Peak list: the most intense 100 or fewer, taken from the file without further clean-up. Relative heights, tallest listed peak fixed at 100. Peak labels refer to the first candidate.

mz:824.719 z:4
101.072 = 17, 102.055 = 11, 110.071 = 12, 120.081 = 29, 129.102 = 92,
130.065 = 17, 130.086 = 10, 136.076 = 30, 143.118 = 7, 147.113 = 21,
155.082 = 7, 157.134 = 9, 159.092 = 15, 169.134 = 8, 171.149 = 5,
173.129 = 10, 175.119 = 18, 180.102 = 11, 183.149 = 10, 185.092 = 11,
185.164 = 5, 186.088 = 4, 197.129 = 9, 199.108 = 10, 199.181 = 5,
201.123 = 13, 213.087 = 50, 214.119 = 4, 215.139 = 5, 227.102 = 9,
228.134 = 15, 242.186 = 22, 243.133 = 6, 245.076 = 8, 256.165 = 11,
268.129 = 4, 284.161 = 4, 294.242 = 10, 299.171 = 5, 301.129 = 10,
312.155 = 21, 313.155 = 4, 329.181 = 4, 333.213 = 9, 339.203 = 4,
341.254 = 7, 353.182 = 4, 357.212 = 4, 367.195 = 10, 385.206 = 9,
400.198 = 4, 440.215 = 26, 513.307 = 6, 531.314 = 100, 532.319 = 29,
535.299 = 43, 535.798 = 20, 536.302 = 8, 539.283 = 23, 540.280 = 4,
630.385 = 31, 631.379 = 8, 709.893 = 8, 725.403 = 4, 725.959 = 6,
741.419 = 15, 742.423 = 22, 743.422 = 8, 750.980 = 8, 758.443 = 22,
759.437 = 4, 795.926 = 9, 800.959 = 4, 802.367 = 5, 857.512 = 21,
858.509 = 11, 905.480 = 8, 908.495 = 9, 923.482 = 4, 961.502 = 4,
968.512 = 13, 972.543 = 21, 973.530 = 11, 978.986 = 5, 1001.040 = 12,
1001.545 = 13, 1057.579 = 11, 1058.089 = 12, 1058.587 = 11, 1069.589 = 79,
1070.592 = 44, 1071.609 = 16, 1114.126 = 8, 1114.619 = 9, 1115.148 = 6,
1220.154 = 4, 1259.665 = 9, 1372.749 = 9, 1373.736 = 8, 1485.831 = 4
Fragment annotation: imm. Q 101.072, imm. E 102.055, imm. H 110.071, y1-H2O 129.102, y1-NH3 130.086, y1 147.113, imm. W 159.092, int(VP-CO) 169.134, int(PD-CO) 185.092, int(QG) 186.088, int(VP) 197.129, int(TP) 199.108, int(PD) 213.087, int(VN) 214.119, int(EI-CO) 215.139, int(PE) 227.102, int(IN) 228.134, b2 242.186, int(EI) 243.133, int(LQG) 299.171, int(NW) 301.129, int(PDV) 312.155, y3 333.213, b3 341.254, int(VPTS) 385.206, int(VNW) 400.198, int(PDVQ) 440.215, y5-H2O 513.307, y5 531.314, y5 13C 532.319, y10^2 535.299, y10^2 13C 535.798, y10^2 13C2 536.302, int(PDVQV) 539.283, y6 630.385, b6-NH3 725.403, y7-NH3 741.419, b6 742.423, b6 13C 743.422, y7 758.443, y8 857.512, y8 13C 858.509, b15^2 908.495, b8 968.512, y9 972.543, b17^2 1001.040, b17^2 13C 1001.545, b18^2 1057.579, b18^2 13C 1058.089, b18^2 13C2 1058.587, y10 1069.589, y10 13C 1070.592, b19^2 1114.126, b19^2 13C 1114.619, b21^2 1220.154
Best match: IKVNWTPEINKEHLLQGLLPDVQVPTSVK (prob. 99%)
Chemical formula: C151H247N39O43
Calculated monoisotopic mass: 3294.8340 Da
Intensity explained: 73%
Protein match: Structural maintenance of chromosomes flexible hinge domain-containing protein 1 (SMCHD1, A6NHR9)
Protein positions: 1091-1119
Taxon: Homo sapiens
Residues the ladder does not order: I1-K2, N4-T6, P7-E8, I9-L15, Q16-G17, P25-T26, S27-V28

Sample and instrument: Source organism: Homo sapiens. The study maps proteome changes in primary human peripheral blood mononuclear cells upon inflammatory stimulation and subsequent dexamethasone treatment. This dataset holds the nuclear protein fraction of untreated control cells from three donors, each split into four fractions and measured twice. Conditions of this sample: material: peripheral blood mononuclear cells; treatment: untreated control; extract: nuclear proteins; method: Q Exactive LC-MS/MS. enzyme=trypsin. The fragments were produced by HCD.